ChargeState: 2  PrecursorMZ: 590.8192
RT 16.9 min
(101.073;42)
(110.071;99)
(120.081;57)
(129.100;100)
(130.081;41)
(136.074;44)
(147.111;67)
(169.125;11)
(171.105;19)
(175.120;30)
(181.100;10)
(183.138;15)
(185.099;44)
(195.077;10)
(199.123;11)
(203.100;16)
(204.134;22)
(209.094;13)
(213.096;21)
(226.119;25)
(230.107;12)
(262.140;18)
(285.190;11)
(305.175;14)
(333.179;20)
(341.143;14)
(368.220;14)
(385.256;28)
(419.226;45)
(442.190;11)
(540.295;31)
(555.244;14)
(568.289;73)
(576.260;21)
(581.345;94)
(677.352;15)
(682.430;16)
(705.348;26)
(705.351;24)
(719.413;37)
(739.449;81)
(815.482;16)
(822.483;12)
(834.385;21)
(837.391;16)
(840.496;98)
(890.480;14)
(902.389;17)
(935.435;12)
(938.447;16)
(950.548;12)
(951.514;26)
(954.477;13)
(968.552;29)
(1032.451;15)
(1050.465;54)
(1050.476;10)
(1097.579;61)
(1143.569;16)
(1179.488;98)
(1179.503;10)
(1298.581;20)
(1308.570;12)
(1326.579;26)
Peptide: DPQTGTPVPIR
Confidence in the match: 50%
Alternatives: DPQTGTPVPLR, 50%
Observed mass: 1179.624 Da
Fragment matches, assuming the first:
175.120,y1
195.077,b2-H2O
341.143,b3
385.256,y3
442.190,b4
682.430,y6
739.449,y7
822.483,y8-H2O
840.496,y8
950.548,y9-H2O
951.514,y9-NH3
968.552,y9
Likely interfering peptide: RTYFHETDEFIADK (3+, m/z 591.28): y2 262.140, y3 333.179, b4 568.289, b5 705.348, b7 935.435, y8 938.447, b8 1050.465, b9 1179.503, b10 1326.579

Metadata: The protease used was trypsin.